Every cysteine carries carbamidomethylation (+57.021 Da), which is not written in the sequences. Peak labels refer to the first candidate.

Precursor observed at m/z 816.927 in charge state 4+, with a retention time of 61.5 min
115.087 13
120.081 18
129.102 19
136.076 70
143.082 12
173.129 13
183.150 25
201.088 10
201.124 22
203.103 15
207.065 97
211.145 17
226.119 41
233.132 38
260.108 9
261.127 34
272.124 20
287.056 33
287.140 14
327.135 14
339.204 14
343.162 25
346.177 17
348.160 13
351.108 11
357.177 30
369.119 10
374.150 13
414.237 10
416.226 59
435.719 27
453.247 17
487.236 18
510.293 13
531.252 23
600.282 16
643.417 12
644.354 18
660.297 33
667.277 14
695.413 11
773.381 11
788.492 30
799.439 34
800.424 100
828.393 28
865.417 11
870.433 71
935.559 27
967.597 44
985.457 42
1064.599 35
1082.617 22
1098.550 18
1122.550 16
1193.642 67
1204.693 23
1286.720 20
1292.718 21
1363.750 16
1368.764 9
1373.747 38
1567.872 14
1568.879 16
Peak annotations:
416.23 → y4
531.25 → y5
660.30 → y6
773.38 → y7
870.43 → y8
435.72 → y8++
985.46 → y9
1098.55 → y10
201.12 → b2
1567.87 → b14
346.18 → b3-H2O
173.13 → a2
339.20 → int IPQ
453.25 → int PQLN
510.29 → int PIIAD
600.28 → int PQLNM(+15.99)
695.41 → int PNKEII
136.08 → immonium Y
1568.88 → b14 isotope
Candidate: VTYPIIADPNKEIIPQLNM(+15.99)IDPIEN(+0.98)GPSR (80%) / VTYPIIADPNKEIIP(+15.99)QLNMIDPIEN(+0.98)GPSR (5%)
Neutral mass: 3263.679 Da

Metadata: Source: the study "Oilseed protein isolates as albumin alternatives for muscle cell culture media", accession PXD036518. Alkaline extraction (pH 12.5), acid precipitation (pH 4.5), resolubilization at pH 7.2, 3 kDa ultrafiltration; DTT/IAA, S-trap trypsin digestion; nanoLC C18 100-min gradient, Orbitrap Exploris 480 DDA. Experimental condition: organism: Brassica napus; material: rapeseed protein isolate; extract: alkaline extraction, acid precipitation, soluble at pH 7.2, ultrafiltration 3 kDa. Proteolytic enzyme: trypsin. The peptide ions were fragmented by HCD; the mass spectrometer was Orbitrap Exploris 480.